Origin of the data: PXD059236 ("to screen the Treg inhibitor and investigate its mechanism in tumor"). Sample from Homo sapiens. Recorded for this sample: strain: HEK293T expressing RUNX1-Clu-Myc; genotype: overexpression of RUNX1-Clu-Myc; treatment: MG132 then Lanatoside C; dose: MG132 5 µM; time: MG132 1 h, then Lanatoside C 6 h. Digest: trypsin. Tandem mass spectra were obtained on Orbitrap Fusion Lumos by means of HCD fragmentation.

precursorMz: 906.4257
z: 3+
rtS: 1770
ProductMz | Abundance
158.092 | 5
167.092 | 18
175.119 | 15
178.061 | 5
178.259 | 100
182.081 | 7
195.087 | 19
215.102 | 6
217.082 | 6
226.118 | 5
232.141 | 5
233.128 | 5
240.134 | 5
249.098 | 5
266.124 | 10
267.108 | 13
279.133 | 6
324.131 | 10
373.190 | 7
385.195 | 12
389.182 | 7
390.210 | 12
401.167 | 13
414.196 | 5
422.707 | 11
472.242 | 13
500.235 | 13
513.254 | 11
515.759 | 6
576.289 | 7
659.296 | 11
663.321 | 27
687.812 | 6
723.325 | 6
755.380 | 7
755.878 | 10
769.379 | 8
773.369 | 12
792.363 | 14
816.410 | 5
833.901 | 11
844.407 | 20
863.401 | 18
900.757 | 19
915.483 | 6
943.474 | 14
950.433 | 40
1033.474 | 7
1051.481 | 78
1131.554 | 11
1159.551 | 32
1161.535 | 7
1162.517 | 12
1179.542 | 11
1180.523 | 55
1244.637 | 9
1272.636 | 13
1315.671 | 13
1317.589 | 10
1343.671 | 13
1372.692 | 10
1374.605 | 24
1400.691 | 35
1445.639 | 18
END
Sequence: NNRQPYAVSELAGHQ[+0.9840]TSAESWGTGR
Est. probability: 98%
PTMs: deamidation on Q15
Error: -1.4 ppm
Intensity explained: 78%
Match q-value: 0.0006
Source protein: Large ribosomal subunit protein uL4 (RPL4, P36578)
Neutral mass: 2716.255 Da
Fragment annotation: 175.119 is y1; 232.141 is y2; 390.210 is y4; 576.289 is y5; 663.321 is y6; 792.363 is y7; 863.401 is y8; 950.433 is y9; 1051.481 is y10; 1180.523 is y11; 1317.589 is y12; 659.296 is y12 2+; 1374.605 is y13; 687.812 is y13 2+; 1445.639 is y14; 723.325 is y14 2+; 385.195 is b3; 513.254 is b4; 773.369 is b6; 844.407 is b7; 422.707 is b7 2+; 943.474 is b8; 472.242 is b8 2+; 515.759 is b9 2+; 1159.551 is b10; 1272.636 is b11; 1343.671 is b12; 1400.691 is b13; 769.379 is b14 2+; 833.901 is b15 2+; 158.092 is y1-NH3; 1033.474 is y10-H2O; 1162.517 is y11-H2O; 414.196 is b7-NH3 2+; 816.410 is a7; 915.483 is a8; 1131.554 is a10; 1244.637 is a11; 1315.671 is a12; 1372.692 is a13; 900.757 is prec-NH3 3+; 167.092 is internal-GH-CO; 195.087 is internal-GH; 217.082 is internal-SE; 226.118 is internal-QP; 266.124 is internal-AGH; 267.108 is internal-HQ[+0.9840]; 324.131 is internal-GHQ[+0.9840]; 389.182 is internal-QPY